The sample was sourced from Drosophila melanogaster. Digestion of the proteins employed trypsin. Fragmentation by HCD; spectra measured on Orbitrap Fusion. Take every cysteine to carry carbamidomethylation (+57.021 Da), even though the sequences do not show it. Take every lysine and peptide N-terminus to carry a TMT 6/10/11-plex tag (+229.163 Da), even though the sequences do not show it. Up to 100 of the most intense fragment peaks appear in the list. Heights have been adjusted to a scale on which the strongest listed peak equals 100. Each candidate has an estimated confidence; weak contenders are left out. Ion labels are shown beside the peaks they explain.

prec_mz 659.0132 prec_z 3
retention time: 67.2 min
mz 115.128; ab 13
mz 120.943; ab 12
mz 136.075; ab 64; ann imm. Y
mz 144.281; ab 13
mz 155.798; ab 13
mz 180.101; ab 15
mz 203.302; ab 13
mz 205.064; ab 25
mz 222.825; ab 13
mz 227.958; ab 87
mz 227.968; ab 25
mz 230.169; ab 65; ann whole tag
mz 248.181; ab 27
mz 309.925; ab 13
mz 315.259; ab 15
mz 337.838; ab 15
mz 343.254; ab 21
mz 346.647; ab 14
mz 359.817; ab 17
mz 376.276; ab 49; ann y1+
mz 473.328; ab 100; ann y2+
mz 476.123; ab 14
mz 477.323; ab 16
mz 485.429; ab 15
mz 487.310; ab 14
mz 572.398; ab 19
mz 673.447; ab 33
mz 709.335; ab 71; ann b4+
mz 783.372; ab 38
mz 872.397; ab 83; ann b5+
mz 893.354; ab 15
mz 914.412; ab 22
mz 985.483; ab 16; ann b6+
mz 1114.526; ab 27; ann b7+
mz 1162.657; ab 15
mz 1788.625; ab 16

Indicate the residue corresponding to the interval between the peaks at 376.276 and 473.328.
The gap amounts to 97.052; the matching residue is proline (P) at residue mass 97.053.

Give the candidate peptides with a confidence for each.
- SYNDYLELM[Oxidation]GAPK	confident

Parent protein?
Chorion peroxidase (Pxt, Q9VEG6), residues 659 to 671.